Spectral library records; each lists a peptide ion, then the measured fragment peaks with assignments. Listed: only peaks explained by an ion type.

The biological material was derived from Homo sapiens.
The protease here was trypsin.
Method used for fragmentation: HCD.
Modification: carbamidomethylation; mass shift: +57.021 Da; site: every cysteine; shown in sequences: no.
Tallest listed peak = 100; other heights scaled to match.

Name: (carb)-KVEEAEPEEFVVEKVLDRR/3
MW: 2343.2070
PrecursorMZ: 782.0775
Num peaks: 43
120.081 5 imm. F
166.113 3 y2^2
172.108 4 b1
175.119 20 y1
201.087 4 internal EA
201.123 4 internal VE-CO
228.170 4 internal KV
229.118 5 internal VE
243.181 4 a2
253.165 5 b2-H2O
254.150 7 b2-NH3
259.092 3 internal EE
271.176 12 b2
313.209 5 y2-H2O
314.193 4 y2-NH3
331.220 31 y2
356.144 7 internal EPE
383.191 9 b3-NH3
512.236 5 b4-NH3
583.270 4 b5-NH3
602.280 4 internal PEEFV
630.874 6 y10^2
695.396 5 y11^2
695.897 6 y11^2 13C
712.314 4 b6-NH3
759.921 3 y12^2
776.400 17 precursor-NH3^3
786.500 4 y6
799.435 8 y13-H2O^2
799.930 14 y13-NH3^2
808.443 100 y13^2
863.960 11 y14-H2O^2
872.964 19 y14^2
899.970 4 y15-NH3^2
908.482 53 y15^2
915.538 4 y7
963.997 12 y16-H2O^2
973.003 46 y16^2
997.583 4 y8-NH3
1028.516 19 y17-H2O^2
1037.525 57 y17^2
1078.053 5 y18-H2O^2
1087.058 38 y18^2
Posterior probability: 0.99

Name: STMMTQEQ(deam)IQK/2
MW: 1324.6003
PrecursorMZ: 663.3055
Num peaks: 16
147.112 12 y1
161.091 10 a2
171.077 6 b2-H2O
189.087 35 b2
258.144 18 y2-NH3
275.170 8 y2
302.116 55 b3-H2O
320.126 18 b3
388.257 9 y3
517.299 11 y4
646.343 18 y5
757.377 11 y6-NH3
774.398 19 y6
875.447 100 y7
1006.482 66 y8
1137.526 33 y9
Posterior probability: 0.99